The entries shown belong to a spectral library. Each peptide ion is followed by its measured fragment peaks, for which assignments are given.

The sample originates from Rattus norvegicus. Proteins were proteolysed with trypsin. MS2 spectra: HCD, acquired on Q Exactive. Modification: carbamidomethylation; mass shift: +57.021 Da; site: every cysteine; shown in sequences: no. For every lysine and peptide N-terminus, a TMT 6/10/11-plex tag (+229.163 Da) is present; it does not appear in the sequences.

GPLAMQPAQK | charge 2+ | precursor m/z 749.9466
110.07/122
141.10/35
173.15/34
175.12/91
175.16/32
183.15/138 internal PL-CO
186.15/49
188.16/83
211.14/110 internal PL
229.17/45
230.17/999 cleaved tag
230.18/44
247.20/33
259.20/44 a_1
287.19/294 b_1
366.21/34
376.24/81
376.28/328 y_1
384.25/39 b_2
400.19/32
400.22/121
400.25/100
400.27/38
409.22/100
426.25/125
469.33/177 a_3
487.31/45 y_2-NH3
497.33/175 b_3
504.34/123 y_2
540.37/49 a_4
557.24/32
568.37/429 b_4
575.37/45 y_3
619.31/33
671.41/38 a_5
672.42/770 y_4
699.41/277 b_5
716.43/84
732.39/48
741.44/143 precursor-NH3++
783.46/83 y_5-NH3
799.47/102 a_6
800.48/105 y_5
815.43/42
827.46/532 b_6
833.44/77
931.52/116 y_6
946.52/47
967.56/33 a_8
995.55/39 b_8
1002.56/96 y_7
1009.58/41
1074.58/103
1123.62/78 b_9
1169.61/42
1212.70/74 y_9
1269.72/35
1270.66/43
1340.75/83
1341.76/227
1342.73/127
1343.77/141
1344.76/148
1345.71/121
Match confidence: 0.99

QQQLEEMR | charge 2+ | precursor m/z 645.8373
101.07/52 immonium Q
102.06/118 immonium E
104.05/106 immonium M
110.07/158
112.09/161 immonium R-NH3
115.09/115
116.07/115
136.08/102
158.09/306 y_1-NH3
173.15/98
174.07/108
175.12/817 y_1
186.15/41
188.16/41
221.10/129
230.17/817 cleaved tag
252.16/48
257.12/51 internal QQ
289.13/205 y_2-NH3
306.16/999 y_2
307.68/112
330.23/287 a_1
339.23/40
353.18/40
358.23/365 b_1
364.22/83
367.23/94
369.69/107
376.27/158
399.88/81
400.11/48
400.15/125
400.17/100
400.43/47
422.21/41
435.20/151 y_3
468.21/47
475.34/42
486.29/213 b_2
564.24/43 y_4
586.35/43 a_3
614.35/485 b_3
614.82/46
637.33/199 precursor-NH3++
638.40/46
677.32/48 y_5
699.43/92 a_4
727.43/321 b_4
828.48/97 a_5
856.47/412 b_5
933.44/189 y_7
940.50/44
957.51/140 a_6
968.48/39 b_6-NH3
985.52/410 b_6
1044.47/55
1061.50/53
1116.52/45
1118.52/54
1119.51/47
1132.54/355
1133.54/604
1135.55/406
1136.55/431
Match confidence: 0.99

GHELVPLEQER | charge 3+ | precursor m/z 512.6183
102.06/297 immonium E
110.07/64 immonium H
116.07/37
158.09/66 y_1-NH3
173.15/88
175.12/249 y_1
183.15/255 internal PL-CO
198.63/213
211.14/117 internal PL
212.63/247 b_2++
215.14/41
230.17/124 cleaved tag
240.10/34 internal EQ-H2O
247.20/67
258.11/34 internal EQ
263.15/268
277.15/905 b_3++
287.13/39 y_2-NH3
287.19/70 b_1
310.69/67
315.26/40
319.69/277
327.17/44
333.69/380 b_4++
336.18/55
340.19/58 internal PLE
343.25/94
353.69/56
362.69/94
383.15/34
386.20/143 y_6++
396.26/88 a_2
400.27/78
400.85/48
400.88/42
405.13/71
409.20/160
418.21/37
423.14/381
424.25/652 b_2
429.30/39
431.22/36
432.22/159 y_3
457.30/490
457.73/93
466.73/503
468.24/39 internal PLEQ
475.74/123
476.17/82
477.16/34
494.18/140
525.30/117 a_3
543.25/37 y_4-H2O
553.29/999 b_3
561.26/264 y_4
638.38/98 a_4
666.38/419 b_4
674.35/330 y_5
737.45/61 a_5
754.37/73 y_6-NH3
760.32/37
765.44/41 b_5
771.40/947 y_6
870.46/62 y_7
Match confidence: 0.99

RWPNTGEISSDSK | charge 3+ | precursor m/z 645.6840
103.25/33
104.48/31
110.07/95
112.65/41
114.19/34
114.77/45
115.77/34
116.05/34
119.28/38
144.22/43
156.12/45
172.36/51
172.87/45
175.12/202
175.74/49
178.22/718
178.23/999
220.85/54
223.16/50
230.17/635 cleaved tag
242.07/53
252.83/63
281.42/63
295.68/56
331.22/61
343.25/65
344.25/67
359.77/62
376.27/225 y_1
386.27/95 b_1
428.75/63
463.31/644 y_2
471.26/59 b_6++
480.25/88
497.28/91
521.78/442
535.78/440 b_7++
555.32/187 b_2-NH3
578.33/253 y_3
631.34/70
639.67/65 precursor-H2O+++
665.37/321 y_4
681.32/249
736.87/100 b_11++
737.37/219
752.40/515 y_5
766.42/81 b_4-NH3
789.89/71
790.71/64
794.41/234
865.48/98 y_6
890.46/243
951.98/78
1042.56/116 a_7
1053.52/97 b_7-NH3
1070.56/123 b_7
1071.56/201
1134.55/79
1815.78/81
Match confidence: 0.99

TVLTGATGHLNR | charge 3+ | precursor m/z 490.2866
110.07/444 immonium H
112.09/32 immonium R-NH3
158.09/35 y_1-NH3
159.08/66 internal TG
167.09/70 internal GH-CO
175.12/207 y_1
178.06/39
195.09/144 internal GH
197.13/35
212.10/49 internal TGA-H2O
223.16/46 internal HL-CO
230.11/39 internal TGA
230.17/73 cleaved tag
251.15/59 internal HL
270.16/340 y_4++
272.14/85 y_2-NH3
281.15/56
289.16/160 y_2
296.14/85 internal TGH
298.67/133 y_5++
299.71/35
303.22/45 a_1
308.17/64 internal GHL
313.71/242
322.71/27
328.22/45
331.22/321 b_1
340.18/41 y_6-H2O++
342.22/95
349.19/110 y_6++
385.22/46 y_3-NH3
386.26/36
402.25/408 y_3
402.29/142 a_2
412.28/61 b_2-H2O
413.22/27 y_8++
430.29/999 b_2
515.38/67 a_3
522.28/40 y_4-NH3
539.30/201 y_4
543.37/500 b_3
579.30/47 y_5-NH3
596.33/412 y_5
600.39/41
626.41/51 b_4-H2O
644.42/170 b_4
653.35/32
657.41/47
679.36/31 y_6-H2O
680.35/34 y_6-NH3
683.43/94 b_5-H2O
697.37/322 y_6
701.44/485 b_5
744.48/74 a_6
768.41/89 y_7
772.48/157 b_6
807.42/45 y_8-H2O
808.41/27 y_8-NH3
825.43/246 y_8
873.52/33 b_7
908.47/33 y_9-H2O
912.53/37 b_8-H2O
926.48/125 y_9
930.54/64 b_8
Match confidence: 0.99